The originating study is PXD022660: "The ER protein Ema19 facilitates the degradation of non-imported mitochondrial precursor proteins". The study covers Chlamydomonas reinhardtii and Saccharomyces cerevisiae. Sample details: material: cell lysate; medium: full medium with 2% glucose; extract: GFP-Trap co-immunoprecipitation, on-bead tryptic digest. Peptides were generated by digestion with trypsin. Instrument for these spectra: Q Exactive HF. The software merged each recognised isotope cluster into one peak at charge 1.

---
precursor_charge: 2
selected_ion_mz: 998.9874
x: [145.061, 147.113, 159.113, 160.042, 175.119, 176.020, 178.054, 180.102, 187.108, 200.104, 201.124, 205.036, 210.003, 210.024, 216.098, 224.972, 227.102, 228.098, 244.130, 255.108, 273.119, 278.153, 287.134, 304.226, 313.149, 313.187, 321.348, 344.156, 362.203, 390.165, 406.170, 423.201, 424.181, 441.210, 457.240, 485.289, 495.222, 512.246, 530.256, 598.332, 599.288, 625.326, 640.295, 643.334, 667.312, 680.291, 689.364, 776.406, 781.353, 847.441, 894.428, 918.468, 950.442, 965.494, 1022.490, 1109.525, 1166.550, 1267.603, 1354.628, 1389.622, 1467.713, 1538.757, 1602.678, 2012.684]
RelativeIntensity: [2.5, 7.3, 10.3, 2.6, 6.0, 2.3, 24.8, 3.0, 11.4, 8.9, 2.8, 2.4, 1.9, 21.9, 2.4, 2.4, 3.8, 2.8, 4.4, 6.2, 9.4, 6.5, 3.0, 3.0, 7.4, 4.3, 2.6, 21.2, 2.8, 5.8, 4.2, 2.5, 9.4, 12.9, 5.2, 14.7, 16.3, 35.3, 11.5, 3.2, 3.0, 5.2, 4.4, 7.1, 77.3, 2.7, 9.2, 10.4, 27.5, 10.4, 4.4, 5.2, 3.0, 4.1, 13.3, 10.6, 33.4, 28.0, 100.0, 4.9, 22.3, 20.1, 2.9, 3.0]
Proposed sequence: SVGSQAISTGSGALNPEYMK, probability 99%
Elemental formula: C84H137N23O31S; Calculated monoisotopic mass: 1995.9572 Da; Explained intensity: 73%; Bond coverage: 16 of 19; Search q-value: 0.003; Measured neutral mass: 1995.960 Da; Peptide ends: one end was not made by the enzyme
Fragment annotation: 145.061 is GS internal | 147.113 is y1 | 159.113 is a2 | 187.108 is b2 | 200.104 is QA internal | 201.124 is IS internal | 216.098 is SQ internal | 227.102 is PE internal | 244.130 is b3 | 255.108 is GSQ-H2O internal | 273.119 is GSQ internal | 278.153 is y2 | 287.134 is SQA internal | 313.149 is b4-H2O | 313.187 is QAI internal | 344.156 is GSQA internal | 390.165 is PEY internal | 441.210 is y3 | 512.246 is b6-H2O | 530.256 is b6 | 625.326 is b7-H2O | 643.334 is b7 | 667.312 is y5 | 781.353 is y6 | 894.428 is y7 | 965.494 is y8 | 1022.490 is y9 | 1109.525 is y10 | 1166.550 is y11 | 1267.603 is y12 | 1354.628 is y13 | 1467.713 is y14 | 1538.757 is y15